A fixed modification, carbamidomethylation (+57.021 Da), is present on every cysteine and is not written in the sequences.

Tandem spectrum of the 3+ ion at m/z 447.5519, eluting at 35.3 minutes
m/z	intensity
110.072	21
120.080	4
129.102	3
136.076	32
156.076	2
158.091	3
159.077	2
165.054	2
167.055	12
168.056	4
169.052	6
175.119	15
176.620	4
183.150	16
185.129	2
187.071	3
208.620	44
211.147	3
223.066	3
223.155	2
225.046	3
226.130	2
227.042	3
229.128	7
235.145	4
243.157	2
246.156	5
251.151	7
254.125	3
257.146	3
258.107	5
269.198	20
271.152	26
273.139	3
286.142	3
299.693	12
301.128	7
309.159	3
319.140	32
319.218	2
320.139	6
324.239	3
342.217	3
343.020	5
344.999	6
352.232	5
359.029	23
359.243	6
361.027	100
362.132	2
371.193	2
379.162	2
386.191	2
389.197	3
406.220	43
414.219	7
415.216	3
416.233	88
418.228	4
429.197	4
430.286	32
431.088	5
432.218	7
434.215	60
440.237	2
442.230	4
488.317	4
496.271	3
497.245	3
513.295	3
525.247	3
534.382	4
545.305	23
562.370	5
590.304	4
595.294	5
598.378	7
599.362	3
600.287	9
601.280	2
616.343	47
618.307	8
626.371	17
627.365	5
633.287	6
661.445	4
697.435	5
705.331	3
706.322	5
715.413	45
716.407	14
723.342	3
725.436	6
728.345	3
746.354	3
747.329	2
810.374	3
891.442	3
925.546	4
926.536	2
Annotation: y2 = 319.14, y3 = 432.22, y4 = 595.29, y5 = 723.34, y6 = 810.37, b2 = 271.15, b3 = 434.22, b5 = 618.31, b6 = 746.35, y2-H2O = 301.13, y5-NH3 = 706.32, b2-NH3 = 254.13, b5-H2O = 600.29, b5-NH3 = 601.28, b6-H2O = 728.35, a2 = 243.16, a3 = 406.22, a5 = 590.30, int. SQY = 379.16, Imm-H = 110.07, Imm-Y = 136.08
Proposed sequence: RNYPSQYLHY, 99%
Modifications: none
Mass error: +2.2 ppm
Share of listed intensity explained: 27%
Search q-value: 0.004
Measured neutral mass: 1339.634 Da
Cleavage: one end was not made by the enzyme

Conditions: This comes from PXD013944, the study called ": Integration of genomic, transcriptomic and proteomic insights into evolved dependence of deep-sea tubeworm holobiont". The sample: organism: Paraescarpia echinospica with endosymbiont; material: trophosome; setting: deep-sea cold seep. The sample was digested using trypsin. Recorded on LTQ Orbitrap.